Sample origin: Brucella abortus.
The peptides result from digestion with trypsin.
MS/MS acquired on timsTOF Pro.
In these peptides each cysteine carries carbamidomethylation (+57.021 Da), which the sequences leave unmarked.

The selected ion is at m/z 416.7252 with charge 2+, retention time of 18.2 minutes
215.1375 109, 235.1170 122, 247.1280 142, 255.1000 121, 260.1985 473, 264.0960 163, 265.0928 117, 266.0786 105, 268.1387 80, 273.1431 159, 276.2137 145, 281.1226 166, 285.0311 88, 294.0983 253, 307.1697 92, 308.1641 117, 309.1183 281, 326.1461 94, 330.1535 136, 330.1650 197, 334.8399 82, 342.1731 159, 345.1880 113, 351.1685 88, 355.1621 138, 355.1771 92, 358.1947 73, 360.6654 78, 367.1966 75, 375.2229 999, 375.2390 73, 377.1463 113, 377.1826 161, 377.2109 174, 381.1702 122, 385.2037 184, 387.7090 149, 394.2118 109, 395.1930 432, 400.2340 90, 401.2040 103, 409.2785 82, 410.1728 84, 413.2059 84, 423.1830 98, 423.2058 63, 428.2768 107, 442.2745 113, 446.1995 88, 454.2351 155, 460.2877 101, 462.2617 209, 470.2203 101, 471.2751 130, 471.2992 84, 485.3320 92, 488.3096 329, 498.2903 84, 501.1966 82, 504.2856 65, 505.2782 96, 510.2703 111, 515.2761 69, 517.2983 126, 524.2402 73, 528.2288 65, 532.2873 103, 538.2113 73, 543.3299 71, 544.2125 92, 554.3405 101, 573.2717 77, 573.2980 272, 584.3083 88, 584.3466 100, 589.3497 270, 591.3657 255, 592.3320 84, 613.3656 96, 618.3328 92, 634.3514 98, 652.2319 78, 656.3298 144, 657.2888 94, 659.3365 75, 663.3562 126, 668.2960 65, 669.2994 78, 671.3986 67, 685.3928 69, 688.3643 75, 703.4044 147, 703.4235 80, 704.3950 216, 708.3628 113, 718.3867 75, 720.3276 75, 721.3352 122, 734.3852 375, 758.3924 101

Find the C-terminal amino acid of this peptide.
K (lysine).

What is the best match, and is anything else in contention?
ENTLDLK 95%

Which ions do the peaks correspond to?
y2 +LK 260.20
y3 +D 375.22
y4 +L 488.31
y5 +T 589.35
y6 +N 703.40
y3-NH3 358.19
y4-NH3 471.28
y6-H2O 685.39
b6-NH3 669.30